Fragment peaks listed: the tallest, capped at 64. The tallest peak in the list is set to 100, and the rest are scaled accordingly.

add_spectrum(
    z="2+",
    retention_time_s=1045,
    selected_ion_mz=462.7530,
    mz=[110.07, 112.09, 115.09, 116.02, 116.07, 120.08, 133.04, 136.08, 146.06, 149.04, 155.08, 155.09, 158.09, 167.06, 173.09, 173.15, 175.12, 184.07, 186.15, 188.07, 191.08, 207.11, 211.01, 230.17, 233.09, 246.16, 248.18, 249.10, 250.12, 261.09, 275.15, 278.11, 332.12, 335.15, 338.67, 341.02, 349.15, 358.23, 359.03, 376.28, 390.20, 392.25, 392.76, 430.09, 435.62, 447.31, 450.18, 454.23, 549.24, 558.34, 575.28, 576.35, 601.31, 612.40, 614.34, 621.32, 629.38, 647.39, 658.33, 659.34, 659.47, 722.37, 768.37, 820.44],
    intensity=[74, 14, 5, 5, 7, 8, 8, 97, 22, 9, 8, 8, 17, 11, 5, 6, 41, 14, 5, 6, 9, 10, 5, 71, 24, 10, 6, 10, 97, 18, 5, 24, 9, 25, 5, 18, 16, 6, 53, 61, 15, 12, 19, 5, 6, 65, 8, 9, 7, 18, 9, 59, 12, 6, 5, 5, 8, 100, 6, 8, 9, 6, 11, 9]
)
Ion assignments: 647.39 = y(4), 136.08 = immonium Y, 250.12 = a(3), 230.17 = tag ion, 376.28 = y(1), 576.35 = y(3), 278.11 = b(3), 558.34 = y(3)-H2O, 349.15 = b(4), 629.38 = y(4)-H2O
Assignment: GGYAAEK[+229.1629], 45% or GGYAEAK[+229.1629], 15%
The peaks leave doubt about the order of one residue pair.
Observed mass: 923.491 Da

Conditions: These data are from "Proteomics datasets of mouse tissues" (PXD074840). Origin (species): Mus musculus. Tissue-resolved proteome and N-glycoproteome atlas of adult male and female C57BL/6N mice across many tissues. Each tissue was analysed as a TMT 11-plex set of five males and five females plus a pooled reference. Conditions of this sample: strain: C57BL/6N; sex: male and female mixed in TMT set. The protease used was trypsin. Mass spectrometer: Orbitrap Exploris 240. Fragmentation method: HCD.